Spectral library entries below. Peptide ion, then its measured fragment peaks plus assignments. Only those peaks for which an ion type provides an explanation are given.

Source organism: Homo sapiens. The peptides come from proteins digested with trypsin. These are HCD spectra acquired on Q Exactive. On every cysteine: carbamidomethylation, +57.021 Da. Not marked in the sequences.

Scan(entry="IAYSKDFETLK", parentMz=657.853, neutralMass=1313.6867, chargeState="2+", mass_to_charge=np.array([102.056, 120.081, 129.103, 130.087, 136.076, 147.113, 157.134, 185.129, 187.145, 197.129, 198.125, 207.113, 215.139, 216.135, 223.108, 235.108, 242.187, 244.129, 251.103, 260.197, 263.102, 277.119, 322.141, 331.161, 348.191, 361.244, 378.166, 379.198, 392.144, 432.229, 440.745, 472.276, 478.232, 484.262, 490.288, 493.194, 494.224, 520.239, 557.282, 565.791, 592.802, 601.310, 637.355, 734.382, 752.386, 880.482, 949.491, 954.442, 967.507, 1037.481, 1055.498, 1112.561, 1130.576, 1201.599]), intensity=np.array([66, 50, 586, 258, 999, 371, 388, 322, 38, 38, 38, 184, 28, 141, 72, 107, 23, 25, 66, 99, 48, 24, 13, 55, 30, 115, 34, 23, 36, 13, 26, 14, 25, 70, 49, 50, 31, 22, 13, 117, 11, 123, 110, 48, 147, 83, 23, 12, 208, 11, 12, 11, 87, 59]), assignment=["immonium E", "immonium F", "y1-H2O", "y1-NH3", "immonium Y", "y1", "a2", "b2", "int TL-CO", "int TL-H2O", "int SK-H2O", "int AY-CO", "int TL", "int SK", "int YS-CO", "int AY", "y2-H2O", "int KD", "int YS", "y2", "int DF", "int FE", "int AYS", "b6-NH3^2", "b3", "y3", "int FET", "int YSK", "int DFE", "y7-NH3^2", "y7^2", "y4-H2O", "int SKDF", "y8^2", "y4", "int DFET", "int YSKD", "int KDFE", "y9-NH3^2", "y9^2", "y10-NH3^2", "y10^2", "y5", "y6-H2O", "y6", "y7", "y8-H2O", "b8", "y8", "b9-H2O", "b9", "y9-H2O", "y9", "y10"])
How sure: 99%